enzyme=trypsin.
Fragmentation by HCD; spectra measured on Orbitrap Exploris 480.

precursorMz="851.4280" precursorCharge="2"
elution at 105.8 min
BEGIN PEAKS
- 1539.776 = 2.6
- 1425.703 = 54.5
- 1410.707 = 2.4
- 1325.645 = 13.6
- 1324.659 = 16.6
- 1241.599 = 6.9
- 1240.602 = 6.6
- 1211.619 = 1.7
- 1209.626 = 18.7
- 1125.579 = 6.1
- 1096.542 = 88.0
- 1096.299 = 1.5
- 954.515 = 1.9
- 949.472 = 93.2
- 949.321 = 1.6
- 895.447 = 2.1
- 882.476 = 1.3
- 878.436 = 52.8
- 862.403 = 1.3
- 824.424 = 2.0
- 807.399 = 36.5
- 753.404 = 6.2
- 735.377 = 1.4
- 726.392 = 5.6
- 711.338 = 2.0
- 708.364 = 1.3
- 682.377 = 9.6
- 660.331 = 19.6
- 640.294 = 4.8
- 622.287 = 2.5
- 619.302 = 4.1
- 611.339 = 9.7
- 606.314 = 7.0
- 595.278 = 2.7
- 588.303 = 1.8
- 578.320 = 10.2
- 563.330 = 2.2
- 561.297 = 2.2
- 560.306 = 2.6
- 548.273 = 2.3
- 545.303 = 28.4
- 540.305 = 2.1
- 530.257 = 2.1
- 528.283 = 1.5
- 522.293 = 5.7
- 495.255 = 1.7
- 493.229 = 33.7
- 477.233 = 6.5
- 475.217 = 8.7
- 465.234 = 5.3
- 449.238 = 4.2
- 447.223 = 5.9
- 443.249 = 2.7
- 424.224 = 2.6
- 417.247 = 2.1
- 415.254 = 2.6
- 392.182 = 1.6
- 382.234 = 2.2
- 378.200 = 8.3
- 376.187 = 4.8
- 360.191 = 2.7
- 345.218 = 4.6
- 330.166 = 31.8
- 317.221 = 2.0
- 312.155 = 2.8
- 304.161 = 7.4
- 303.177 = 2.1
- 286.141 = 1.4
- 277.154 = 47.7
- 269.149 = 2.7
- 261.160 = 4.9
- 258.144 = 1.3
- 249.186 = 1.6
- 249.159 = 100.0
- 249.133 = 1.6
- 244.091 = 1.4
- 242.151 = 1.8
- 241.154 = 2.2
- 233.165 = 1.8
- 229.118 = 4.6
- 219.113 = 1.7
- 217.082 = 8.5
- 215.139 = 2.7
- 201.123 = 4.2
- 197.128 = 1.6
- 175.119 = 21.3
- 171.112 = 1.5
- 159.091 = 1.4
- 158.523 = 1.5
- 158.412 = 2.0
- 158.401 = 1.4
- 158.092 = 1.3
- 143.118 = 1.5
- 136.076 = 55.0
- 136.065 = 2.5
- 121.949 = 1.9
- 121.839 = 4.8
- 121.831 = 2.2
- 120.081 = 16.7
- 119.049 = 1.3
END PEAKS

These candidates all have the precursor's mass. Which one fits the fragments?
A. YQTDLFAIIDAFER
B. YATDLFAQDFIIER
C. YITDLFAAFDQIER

Best fit: C

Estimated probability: 99%
Peak labels: 175.119 [y1], 304.161 [y2], 417.247 [y3], 545.303 [y4], 660.331 [y5], 807.399 [y6], 878.436 [y7], 949.472 [y8], 1096.542 [y9], 1209.626 [y10], 1324.659 [y11], 1425.703 [y12], 277.154 [b2], 378.200 [b3], 493.229 [b4], 606.314 [b5], 824.424 [b7], 895.447 [b8], 158.092 [y1-NH3], 360.191 [b3-H2O], 475.217 [b4-H2O], 588.303 [b5-H2O], 735.377 [b6-H2O], 249.159 [a2], 465.234 [a4], 578.320 [a5], 197.128 [int. IT-H2O], 201.123 [int. DL-CO], 215.139 [int. IT], 217.082 [int. TD], 219.113 [int. FA], 229.118 [int. DL], 233.165 [int. LF-CO], 242.151 [int. QI], 244.091 [int. DQ], 261.160 [int. LF], 312.155 [int. ITD-H2O], 330.166 [int. ITD], 376.187 [int. DLF], 443.249 [int. ITDL], 447.223 [int. DLFA], 477.233 [int. TDLF], 120.081 [F immonium], 136.076 [Y immonium]